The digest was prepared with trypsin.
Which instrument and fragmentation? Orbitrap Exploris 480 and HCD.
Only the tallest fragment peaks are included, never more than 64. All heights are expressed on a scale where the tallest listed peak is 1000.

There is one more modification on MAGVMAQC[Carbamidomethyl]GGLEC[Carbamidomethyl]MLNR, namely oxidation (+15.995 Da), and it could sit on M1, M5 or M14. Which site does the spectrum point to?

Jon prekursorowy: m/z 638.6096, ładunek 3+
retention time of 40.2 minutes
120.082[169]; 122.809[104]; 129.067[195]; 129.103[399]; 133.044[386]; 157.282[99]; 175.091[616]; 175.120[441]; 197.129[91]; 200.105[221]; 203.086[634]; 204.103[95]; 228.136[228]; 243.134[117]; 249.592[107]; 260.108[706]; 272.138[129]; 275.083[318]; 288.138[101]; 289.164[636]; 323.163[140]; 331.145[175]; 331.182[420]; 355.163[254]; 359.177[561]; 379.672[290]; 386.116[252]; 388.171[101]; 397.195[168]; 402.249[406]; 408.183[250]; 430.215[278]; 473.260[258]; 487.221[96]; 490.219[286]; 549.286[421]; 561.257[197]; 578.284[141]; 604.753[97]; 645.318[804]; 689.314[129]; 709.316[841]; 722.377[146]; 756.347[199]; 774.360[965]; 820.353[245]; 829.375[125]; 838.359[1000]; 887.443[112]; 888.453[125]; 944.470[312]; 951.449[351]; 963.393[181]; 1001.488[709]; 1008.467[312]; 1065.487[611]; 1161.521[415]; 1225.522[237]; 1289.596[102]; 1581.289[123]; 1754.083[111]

Modification at M14 explains y5 at 709.316, y6 at 838.359 and y9 at 1065.487; modification at M5 does not. Fits M14, not M1: b3 at 260.108, y5 at 709.316 and y6 at 838.359. The peptide is MAGVMAQC[Carbamidomethyl]GGLEC[Carbamidomethyl]M[Oxidation]LNR, with the modification on M14.

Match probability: 0.99
Peak labels:
internal-AG	129.067
imm C(cam)	133.044
a2	175.091
y1	175.120
internal-AQ	200.105
b2	203.086
internal-LN	228.136
internal-LE	243.134
b3	260.108
y2-17	272.138
internal-C[Carbamidomethyl]GG	275.083
internal-GVM	288.138
y2	289.164
y5-64^2	323.163
internal-MAQ	331.145
a4	331.182
y5^2	355.163
b4	359.177
y3	402.249
internal-VMAQ	430.215
b5	490.219
y4	549.286
b6	561.257
y10-17^2	604.753
y5-64	645.318
b7	689.314
y5	709.316
y6-64	774.360
y6-18	820.353
y6	838.359
y7-64	887.443
y7-64 13C	888.453
y8-64	944.470
y7	951.449
b10	963.393
y9-64	1001.488
y8	1008.467
y9	1065.487
y10-64	1161.521
y10	1225.522